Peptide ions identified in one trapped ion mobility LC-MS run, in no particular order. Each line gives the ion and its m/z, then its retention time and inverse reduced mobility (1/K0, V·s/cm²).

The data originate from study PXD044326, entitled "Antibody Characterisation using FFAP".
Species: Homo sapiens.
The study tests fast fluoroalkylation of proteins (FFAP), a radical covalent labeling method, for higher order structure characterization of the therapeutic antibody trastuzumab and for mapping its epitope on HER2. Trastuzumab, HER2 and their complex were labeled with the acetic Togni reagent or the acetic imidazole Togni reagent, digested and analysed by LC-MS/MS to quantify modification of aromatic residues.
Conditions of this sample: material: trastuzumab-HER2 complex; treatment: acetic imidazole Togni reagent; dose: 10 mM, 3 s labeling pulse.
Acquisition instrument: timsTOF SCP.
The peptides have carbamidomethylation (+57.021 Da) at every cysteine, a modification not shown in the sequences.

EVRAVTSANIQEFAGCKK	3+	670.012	16.1	0.911
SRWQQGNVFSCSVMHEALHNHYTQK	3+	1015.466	21.6	1.090
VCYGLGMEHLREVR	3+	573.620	18.3	0.858
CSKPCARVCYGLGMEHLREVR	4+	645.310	15.6	0.938
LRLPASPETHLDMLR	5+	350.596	23.6	0.724
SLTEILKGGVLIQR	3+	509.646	27.4	0.815
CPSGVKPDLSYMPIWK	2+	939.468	27.6	1.123
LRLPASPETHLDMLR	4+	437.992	23.5	0.789
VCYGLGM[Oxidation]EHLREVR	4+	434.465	14.4	0.766
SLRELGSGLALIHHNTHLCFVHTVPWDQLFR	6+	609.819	31.9	0.891
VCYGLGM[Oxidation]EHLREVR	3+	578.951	14.4	0.845
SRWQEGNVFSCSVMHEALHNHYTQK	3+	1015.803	21.7	1.164
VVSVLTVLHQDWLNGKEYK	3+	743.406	31.1	0.964
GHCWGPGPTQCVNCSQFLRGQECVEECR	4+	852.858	21.8	0.867
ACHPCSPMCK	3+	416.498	8.2	0.738
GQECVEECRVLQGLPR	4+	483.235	21.4	0.774
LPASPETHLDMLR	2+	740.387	21.4	0.993
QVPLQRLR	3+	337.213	12.5	0.696
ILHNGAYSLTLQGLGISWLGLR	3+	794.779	36.7	0.942
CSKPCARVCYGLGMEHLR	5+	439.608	15.3	0.793
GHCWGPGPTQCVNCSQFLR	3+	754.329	22.1	0.888
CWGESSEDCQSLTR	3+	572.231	14.0	0.845
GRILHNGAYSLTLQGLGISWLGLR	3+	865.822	34.2	0.983
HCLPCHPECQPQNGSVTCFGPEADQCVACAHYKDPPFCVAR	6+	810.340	23.0	1.008
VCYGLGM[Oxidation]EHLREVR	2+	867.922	14.5	1.128
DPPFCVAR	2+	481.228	15.9	0.837